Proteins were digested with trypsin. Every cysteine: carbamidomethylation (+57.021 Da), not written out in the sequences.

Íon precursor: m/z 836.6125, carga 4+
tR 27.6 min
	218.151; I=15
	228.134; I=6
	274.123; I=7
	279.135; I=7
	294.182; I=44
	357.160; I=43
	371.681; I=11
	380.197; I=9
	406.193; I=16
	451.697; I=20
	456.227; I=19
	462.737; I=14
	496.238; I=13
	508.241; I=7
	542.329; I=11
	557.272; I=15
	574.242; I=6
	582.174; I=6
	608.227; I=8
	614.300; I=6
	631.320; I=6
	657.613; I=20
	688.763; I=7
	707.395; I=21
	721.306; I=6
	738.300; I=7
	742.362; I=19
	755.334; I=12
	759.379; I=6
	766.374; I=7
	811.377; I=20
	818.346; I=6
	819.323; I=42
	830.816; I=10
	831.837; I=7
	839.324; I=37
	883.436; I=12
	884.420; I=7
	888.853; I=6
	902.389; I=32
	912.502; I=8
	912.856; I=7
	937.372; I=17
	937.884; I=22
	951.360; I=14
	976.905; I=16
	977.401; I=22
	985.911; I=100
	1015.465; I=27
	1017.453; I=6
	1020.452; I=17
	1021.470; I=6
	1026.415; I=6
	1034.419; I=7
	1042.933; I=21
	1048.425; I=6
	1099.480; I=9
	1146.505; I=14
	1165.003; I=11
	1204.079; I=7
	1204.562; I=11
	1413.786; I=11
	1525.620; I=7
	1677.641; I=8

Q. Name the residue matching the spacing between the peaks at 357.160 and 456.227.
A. A difference of 99.067 is observed; it matches valine (V), residue mass 99.068.

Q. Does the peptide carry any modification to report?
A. Modifications to report: none.

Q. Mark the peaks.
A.
985.91 y16++
294.18 y2
357.16 b3
902.39 b8
1015.47 b9
977.40 y16-NH3++
1042.93 y17++
657.61 y16+++
742.36 b7
456.23 b4
937.37 y15++
1020.45 y8
976.91 y16-H2O++
557.27 b5
1146.51 b10
496.24 y4
755.33 y6
1165.00 y19++
1099.48 y18++
1034.42 y17-NH3++
1525.62 y12
274.12 internal-CL
738.30 y6-NH3
831.84 y13++
228.13 internal-LN
614.30 b6
888.85 y14++

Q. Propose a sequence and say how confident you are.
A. CPVVTGQCLMLNPPNHCETDHQCVSDFK - 0.98

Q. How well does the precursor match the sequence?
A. Referenced to the computed m/z of 836.6160, the error is -4.2 ppm.

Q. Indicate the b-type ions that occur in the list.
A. b3, b4, b5, b6, b7, b8, b9 and b10.

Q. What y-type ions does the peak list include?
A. y2, y4, y6, y8, y12, y13, y14, y15, y16, y17, y18 and y19.

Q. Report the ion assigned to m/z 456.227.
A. The peak at m/z 456.227 is b4: the first 4 residues (CPVV), charge 1+.